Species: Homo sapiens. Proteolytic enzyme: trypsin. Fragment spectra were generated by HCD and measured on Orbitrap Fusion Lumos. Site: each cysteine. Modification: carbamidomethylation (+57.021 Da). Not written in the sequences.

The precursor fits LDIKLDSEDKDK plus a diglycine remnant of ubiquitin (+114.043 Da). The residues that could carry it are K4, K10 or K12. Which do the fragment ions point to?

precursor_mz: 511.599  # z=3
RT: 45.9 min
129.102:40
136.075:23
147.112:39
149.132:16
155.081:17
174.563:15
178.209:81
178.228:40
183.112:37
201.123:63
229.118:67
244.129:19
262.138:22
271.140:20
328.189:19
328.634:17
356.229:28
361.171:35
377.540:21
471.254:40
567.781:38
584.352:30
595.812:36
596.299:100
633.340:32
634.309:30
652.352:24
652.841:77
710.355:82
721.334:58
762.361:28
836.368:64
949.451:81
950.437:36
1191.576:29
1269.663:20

K4 is the modified position, so the peptide reads LDIK(+114.04)LDSEDKDK. When tested against y6 at 721.334, y7 at 836.368 and y8 at 949.451, the placement at K4 holds and the placement at K10 does not. Fits K4, not K12: y6 at 721.334, y7 at 836.368 and y8 at 949.451.

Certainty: firm, 99%
Annotation:
* 147.112 = y1
* 262.138 = y2
* 634.309 = y5
* 721.334 = y6
* 361.171 = y6²⁺
* 836.368 = y7
* 949.451 = y8
* 1191.576 = y9
* 596.299 = y9²⁺
* 652.841 = y10²⁺
* 710.355 = y11²⁺
* 229.118 = b2
* 129.102 = y1-H2O
* 244.129 = y2-H2O
* 201.123 = a2
* 356.229 = int(IK(+114.04))
* 471.254 = int(DIK(+114.04))